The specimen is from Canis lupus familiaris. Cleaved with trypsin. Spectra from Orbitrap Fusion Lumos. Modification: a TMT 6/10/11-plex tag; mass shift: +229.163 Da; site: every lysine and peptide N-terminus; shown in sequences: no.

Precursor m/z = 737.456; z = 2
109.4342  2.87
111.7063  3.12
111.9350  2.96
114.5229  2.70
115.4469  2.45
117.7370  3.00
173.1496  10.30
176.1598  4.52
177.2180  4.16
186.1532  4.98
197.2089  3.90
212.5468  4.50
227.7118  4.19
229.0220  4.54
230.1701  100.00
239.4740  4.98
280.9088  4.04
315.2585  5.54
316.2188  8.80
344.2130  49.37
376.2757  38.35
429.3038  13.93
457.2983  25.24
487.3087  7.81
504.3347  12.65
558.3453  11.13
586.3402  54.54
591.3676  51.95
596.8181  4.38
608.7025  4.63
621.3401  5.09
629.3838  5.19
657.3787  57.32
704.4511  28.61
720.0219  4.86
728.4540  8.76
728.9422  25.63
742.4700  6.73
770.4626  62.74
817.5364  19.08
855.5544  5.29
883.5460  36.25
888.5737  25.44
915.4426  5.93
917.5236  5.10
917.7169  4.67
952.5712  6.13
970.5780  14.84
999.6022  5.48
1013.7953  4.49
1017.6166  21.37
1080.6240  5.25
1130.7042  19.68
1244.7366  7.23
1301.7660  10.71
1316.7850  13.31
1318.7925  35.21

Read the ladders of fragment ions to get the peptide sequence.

Neutral precursor mass: 1472.897 Da, from m/z 737.456 at charge 2+.

y ladder (C-terminus first), start = water + proton (19.018):
y1 376.2757: +357.2579 = K(+229.16)
y2 504.3347: +128.0590 = Q
y3 591.3676: +87.0329 = S
y4 704.4511: +113.0835 = L/I
y5 817.5364: +113.0853 = L/I
y6 888.5737: +71.0373 = A
y7 1017.6166: +129.0429 = E
y8 1130.7042: +113.0876 = L/I
Intact peptide (MH+) less the final y ion: 343.20 = N with the terminal +229.16

b series, reading in from the N-terminus, initial value a proton (1.007):
b1 344.2130: +343.2057 = N with the terminal +229.16
b2 457.2983: +113.0853 = L/I
b3 586.3402: +129.0419 = E
b4 657.3787: +71.0385 = A
b5 770.4626: +113.0839 = L/I
b6 883.5460: +113.0834 = L/I
b7 970.5780: +87.0320 = S
From the last b ion up to MH+ less water: 485.32 = a gap, perhaps K(+229.16) + Q

The matching peptide is NLEALLSQK; 1472.897 Da is its calculated mass. The ladders do not distinguish L from I.

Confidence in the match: 0.99
Ion assignments: y1 = 376.2757; y2 = 504.3347; y3 = 591.3676; y4 = 704.4511; y5 = 817.5364; y6 = 888.5737; y7 = 1017.6166; y8 = 1130.7042; b1 = 344.2130; b2 = 457.2983; b3 = 586.3402; b4 = 657.3787; b5 = 770.4626; b6 = 883.5460; b7 = 970.5780; y2-NH3 = 487.3087; y7-H2O = 999.6022; b7-H2O = 952.5712; b8-H2O = 1080.6240; a1 = 316.2188; a2 = 429.3038; a3 = 558.3453; a4 = 629.3838; a5 = 742.4700; a6 = 855.5544; p-H2O++ = 728.4540; p-NH3++ = 728.9422; whole tag = 230.1701